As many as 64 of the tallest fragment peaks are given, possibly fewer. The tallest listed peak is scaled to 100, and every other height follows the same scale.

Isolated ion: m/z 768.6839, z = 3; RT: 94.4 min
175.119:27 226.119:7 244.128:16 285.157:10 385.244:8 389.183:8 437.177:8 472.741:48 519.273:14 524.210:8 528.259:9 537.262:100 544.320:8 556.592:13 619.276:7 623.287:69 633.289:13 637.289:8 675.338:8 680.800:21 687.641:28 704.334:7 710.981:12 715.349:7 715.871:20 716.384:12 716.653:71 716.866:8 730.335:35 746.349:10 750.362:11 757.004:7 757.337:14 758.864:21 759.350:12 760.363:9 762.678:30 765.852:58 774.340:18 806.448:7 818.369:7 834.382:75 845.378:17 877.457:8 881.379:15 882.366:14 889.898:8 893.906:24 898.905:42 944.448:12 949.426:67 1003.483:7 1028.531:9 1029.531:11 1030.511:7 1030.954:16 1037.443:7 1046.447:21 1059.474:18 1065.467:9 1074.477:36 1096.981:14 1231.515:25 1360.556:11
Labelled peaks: y1 at 175.119; y5 at 519.273; y9²⁺ at 472.741; y10²⁺ at 537.262; y12²⁺ at 623.287; y13²⁺ at 680.800; y14²⁺ at 730.335; y15²⁺ at 765.852; y16²⁺ at 834.382; y17²⁺ at 898.905; y18²⁺ at 949.426; y19²⁺ at 1030.954; y19³⁺ at 687.641; y20²⁺ at 1074.477; y20³⁺ at 716.653; b3 at 244.128; b6 at 637.289; b7 at 774.340; b8 at 845.378; b9 at 944.448; b10 at 1059.474; b12 at 1231.515; b13 at 1360.556; b21²⁺ at 1065.467; y10-H2O²⁺ at 528.259; y15-NH3²⁺ at 757.337; y17-H2O²⁺ at 889.898; b3-H2O at 226.119; b4-H2O at 389.183; b6-H2O at 619.276; a7 at 746.349; precursor-H2O³⁺ at 762.678
Shortlist:
1. GVSYTEHAVDGDEPGRDAMAAR, 99%
Chemical formula: C94H146N30O36S
Calculated mass: 2303.0237 Da
Precursor mass error: +2.7 ppm
Explained intensity: 73%
Cleavages seen: 13 of 21
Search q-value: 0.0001
Residues whose order the peaks leave open: G1-V2, G11-D12, P14-D17, A18-A21

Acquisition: Sample conditions: organism: Synechococcus; treatment: cyanophage infection. Enzyme: trypsin. Instrument = Q Exactive; fragmentation = HCD.